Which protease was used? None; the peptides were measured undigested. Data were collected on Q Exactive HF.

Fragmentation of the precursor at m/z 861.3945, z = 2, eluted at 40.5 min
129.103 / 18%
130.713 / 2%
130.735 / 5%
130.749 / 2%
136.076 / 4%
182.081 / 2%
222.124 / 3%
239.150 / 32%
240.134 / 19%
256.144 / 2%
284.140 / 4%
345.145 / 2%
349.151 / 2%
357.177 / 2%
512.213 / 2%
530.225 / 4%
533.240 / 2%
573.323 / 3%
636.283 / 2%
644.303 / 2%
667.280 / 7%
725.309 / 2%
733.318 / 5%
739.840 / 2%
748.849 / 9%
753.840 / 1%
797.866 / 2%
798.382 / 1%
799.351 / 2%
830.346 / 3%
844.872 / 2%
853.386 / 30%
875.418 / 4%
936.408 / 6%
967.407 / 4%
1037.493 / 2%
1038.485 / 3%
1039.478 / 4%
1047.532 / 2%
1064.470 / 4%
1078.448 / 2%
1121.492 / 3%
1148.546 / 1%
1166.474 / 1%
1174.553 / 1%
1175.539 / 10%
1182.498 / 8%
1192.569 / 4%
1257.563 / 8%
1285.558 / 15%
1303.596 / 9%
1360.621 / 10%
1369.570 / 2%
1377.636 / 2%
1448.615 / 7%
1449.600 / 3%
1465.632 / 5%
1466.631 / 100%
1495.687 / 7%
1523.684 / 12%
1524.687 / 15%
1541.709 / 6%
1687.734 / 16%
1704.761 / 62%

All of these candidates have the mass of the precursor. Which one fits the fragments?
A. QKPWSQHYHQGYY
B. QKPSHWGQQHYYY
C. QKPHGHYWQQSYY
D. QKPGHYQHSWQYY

It's A: QKPWSQHYHQGYY.

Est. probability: 99%
Identified fragments:
182.081	y(1)
345.145	y(2)
530.225	y(4)
667.280	y(5)
830.346	y(6)
967.407	y(7)
1182.498	y(9)
1465.632	y(11)
733.318	y(11) 2+
1192.569	b(9)
1377.636	b(11)
512.213	y(4)-H2O
1078.448	y(8)-NH3
1448.615	y(11)-NH3
239.150	b(2)-H2O
240.134	b(2)-NH3
875.418	b(7)-NH3
1037.493	b(8)-H2O
1038.485	b(8)-NH3
1174.553	b(9)-H2O
1175.539	b(9)-NH3
1303.596	b(10)-NH3
1360.621	b(11)-NH3
1523.684	b(12)-NH3
349.151	QGY internal
799.351	PWSQHY internal
136.076	imm. Y
1524.687	b(12)-NH3 M+1